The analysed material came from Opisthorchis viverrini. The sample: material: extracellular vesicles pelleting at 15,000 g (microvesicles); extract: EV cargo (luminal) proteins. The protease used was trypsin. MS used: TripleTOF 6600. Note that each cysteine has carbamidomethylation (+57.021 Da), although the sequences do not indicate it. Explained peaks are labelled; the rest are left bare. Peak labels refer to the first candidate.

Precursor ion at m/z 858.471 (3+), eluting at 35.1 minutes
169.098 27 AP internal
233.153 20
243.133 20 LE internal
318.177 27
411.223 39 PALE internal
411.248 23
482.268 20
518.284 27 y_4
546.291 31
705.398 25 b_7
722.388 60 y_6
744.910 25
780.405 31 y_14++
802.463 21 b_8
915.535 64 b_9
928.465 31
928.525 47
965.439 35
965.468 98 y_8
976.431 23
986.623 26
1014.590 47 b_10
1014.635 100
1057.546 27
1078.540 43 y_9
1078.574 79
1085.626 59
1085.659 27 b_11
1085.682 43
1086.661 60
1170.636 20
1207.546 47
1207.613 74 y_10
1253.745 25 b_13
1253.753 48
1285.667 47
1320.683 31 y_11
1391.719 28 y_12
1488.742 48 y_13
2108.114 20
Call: GLLVGHQPLVAPALEINEGFTELR (confident, 99%)
Modifications: none
Backbone bonds with an ion: 12 of 23
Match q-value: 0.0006
Organism: Opisthorchis viverrini
Precursor neutral mass: 2572.391 Da
Residues the ladder does not order: G1-Q7, N17-E18, G19-F20, T21-R24